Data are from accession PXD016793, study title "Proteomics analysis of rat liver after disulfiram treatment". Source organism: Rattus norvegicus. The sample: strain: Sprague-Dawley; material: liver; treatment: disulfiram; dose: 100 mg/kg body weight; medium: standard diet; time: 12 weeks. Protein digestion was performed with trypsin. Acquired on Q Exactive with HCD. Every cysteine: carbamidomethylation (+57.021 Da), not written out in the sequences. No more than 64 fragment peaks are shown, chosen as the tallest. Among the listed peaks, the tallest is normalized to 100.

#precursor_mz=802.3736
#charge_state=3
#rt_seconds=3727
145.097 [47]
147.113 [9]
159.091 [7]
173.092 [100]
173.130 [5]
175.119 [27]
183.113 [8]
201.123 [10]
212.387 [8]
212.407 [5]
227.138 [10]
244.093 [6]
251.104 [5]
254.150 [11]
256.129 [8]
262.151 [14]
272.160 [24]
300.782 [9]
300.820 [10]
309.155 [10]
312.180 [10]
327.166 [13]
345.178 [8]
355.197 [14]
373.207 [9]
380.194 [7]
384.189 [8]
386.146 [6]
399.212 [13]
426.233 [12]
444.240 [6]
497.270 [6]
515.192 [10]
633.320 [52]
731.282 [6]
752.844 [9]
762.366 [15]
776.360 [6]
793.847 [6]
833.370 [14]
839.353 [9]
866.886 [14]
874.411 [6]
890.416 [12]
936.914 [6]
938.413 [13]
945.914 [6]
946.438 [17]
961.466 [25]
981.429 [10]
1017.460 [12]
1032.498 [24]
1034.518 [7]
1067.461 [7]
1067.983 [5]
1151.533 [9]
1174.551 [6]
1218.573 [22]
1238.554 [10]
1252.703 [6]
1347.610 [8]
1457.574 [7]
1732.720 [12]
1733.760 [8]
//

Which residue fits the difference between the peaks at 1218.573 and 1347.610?
A residue mass of 129.043, that of glutamate (E), matches the observed gap of 129.037.

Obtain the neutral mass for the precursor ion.
2404.099 Da [(m/z − 1.00728) × 3].

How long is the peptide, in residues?
The peptide has 22 residues.

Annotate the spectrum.
- b2, 173.092
- y5, 633.320
- a2, 145.097
- y1, 175.119
- y8, 961.466
- b3, 272.160
- y9, 1032.498
- y10, 1218.573
- y6, 762.366
- y14^2, 866.886
- b4-18, 355.197
- y3, 399.212
- AGTP internal, 327.166
- b5-18, 426.233
- y7, 890.416
- b3-18, 254.150
- PCQE internal, 515.192
- y2, 312.180
- VT internal, 201.123
- y17^2, 981.429
- b4, 373.207
- VT-18 internal, 183.113
- y11, 1347.610
- GTP internal, 256.129
- y19^2, 1067.461
- Imm-W, 159.091
- b6-18, 497.270
- y16^2, 945.914
- y16-18^2, 936.914
- b5, 444.240
- PCQ internal, 386.146
- VT-28 internal, 173.130

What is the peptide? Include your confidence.
TAVTAAGTPCQEWAAQEPHSHR
ID confidence: 0.99

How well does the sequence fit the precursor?
The m/z should be 802.3732 in theory, so the error is +0.5 ppm.

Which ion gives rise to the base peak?
m/z 173.092 is identified as b2, representing the first 2 residues (TA), charge 1+.

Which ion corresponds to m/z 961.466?
Peak m/z 961.466 -> y8: the last 8 residues (AQEPHSHR), charge 1+.

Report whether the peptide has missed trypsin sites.
None.